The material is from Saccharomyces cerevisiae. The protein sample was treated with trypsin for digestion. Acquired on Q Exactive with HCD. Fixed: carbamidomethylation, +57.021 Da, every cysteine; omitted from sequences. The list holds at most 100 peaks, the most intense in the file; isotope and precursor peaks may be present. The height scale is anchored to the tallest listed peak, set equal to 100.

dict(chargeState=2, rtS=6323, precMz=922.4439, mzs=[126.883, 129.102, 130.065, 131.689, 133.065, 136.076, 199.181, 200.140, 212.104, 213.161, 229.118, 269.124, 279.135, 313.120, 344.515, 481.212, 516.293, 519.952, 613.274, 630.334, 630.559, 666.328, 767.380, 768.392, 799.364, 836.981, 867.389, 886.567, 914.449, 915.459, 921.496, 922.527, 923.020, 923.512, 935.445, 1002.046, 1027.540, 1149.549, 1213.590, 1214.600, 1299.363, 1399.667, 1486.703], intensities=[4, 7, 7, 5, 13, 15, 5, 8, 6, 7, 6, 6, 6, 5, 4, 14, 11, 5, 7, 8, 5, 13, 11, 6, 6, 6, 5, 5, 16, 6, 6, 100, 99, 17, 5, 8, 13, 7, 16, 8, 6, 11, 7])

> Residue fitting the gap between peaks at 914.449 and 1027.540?
The difference is 113.091, which corresponds to leucine or isoleucine (L/I), residue mass 113.084.

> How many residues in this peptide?
The peptide has 18 residues.

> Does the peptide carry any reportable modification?
Reportable modification: yes; oxidation on M17.

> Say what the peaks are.
269.124 is b4-18; 313.120 is y2; 481.212 is y4; 613.274 is b7-18; 666.328 is y6; 767.380 is y7; 914.449 is y8; 915.459 is y8 isotope; 1027.540 is y9; 1213.590 is y11; 1214.600 is y11 isotope; 1399.667 is y12; 1486.703 is y13

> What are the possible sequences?
AAGSASWGELFTGKPAM(ox)F (very strong, 99%)